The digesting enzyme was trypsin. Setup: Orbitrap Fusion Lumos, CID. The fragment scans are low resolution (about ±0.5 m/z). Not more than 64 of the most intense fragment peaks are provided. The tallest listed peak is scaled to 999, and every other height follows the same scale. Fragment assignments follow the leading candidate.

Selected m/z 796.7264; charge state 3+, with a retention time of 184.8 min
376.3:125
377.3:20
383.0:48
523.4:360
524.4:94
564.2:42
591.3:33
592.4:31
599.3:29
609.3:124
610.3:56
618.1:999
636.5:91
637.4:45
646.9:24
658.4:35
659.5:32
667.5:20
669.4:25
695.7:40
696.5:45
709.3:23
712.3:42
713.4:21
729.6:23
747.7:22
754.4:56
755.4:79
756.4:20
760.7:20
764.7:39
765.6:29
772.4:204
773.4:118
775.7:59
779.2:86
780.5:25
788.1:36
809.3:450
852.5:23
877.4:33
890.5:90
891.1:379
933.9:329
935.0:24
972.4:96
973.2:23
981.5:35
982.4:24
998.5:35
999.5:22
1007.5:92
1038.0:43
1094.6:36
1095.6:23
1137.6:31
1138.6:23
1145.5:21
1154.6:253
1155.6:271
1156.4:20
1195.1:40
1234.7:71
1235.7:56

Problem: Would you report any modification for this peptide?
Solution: Yes. Modification list: a TMT 6/10/11-plex tag on K18.

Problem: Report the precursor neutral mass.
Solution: Multiplying (m/z − 1.00728) by 3 gives a neutral mass of 2387.157 Da.

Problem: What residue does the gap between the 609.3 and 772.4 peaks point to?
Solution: Observed difference: 163.1. Matching residue: tyrosine (Y). Residue mass: 163.1.

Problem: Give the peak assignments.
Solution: 376.3 [y1]; 523.4 [y2]; 636.5 [y3]; 764.7 [y4]; 1234.7 [y8]; 618.1 [y8^2]; 667.5 [y9^2]; 809.3 [y12^2]; 890.5 [y13^2]; 972.4 [y14^2]; 609.3 [b5]; 772.4 [b6]; 998.5 [b8]; 1154.6 [b10]; 591.3 [b5-H2O]; 754.4 [b6-H2O]; 755.4 [b6-NH3]; 377.3 [y1 isotope]; 524.4 [y2 isotope]; 610.3 [b5 isotope]; 637.4 [y3 isotope]; 756.4 [b6-NH3 isotope]; 773.4 [b6 isotope]; 999.5 [b8 isotope]; 1235.7 [y8 isotope]

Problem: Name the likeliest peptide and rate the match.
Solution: NSLMYYPEGVPDEEQLFK[+229.1629]
Confidence: firm
Other possibilities: -

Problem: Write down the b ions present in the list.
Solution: b5, b6, b8 and b10.

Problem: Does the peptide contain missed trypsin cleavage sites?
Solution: The peptide contains none.

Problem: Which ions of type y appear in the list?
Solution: y1, y2, y3, y4, y8, y9, y12, y13 and y14.

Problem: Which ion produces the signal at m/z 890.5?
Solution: The ion at m/z 890.5 is y13^2, corresponding to the last 13 residues (YPEGVPDEEQLFK), charge 2+.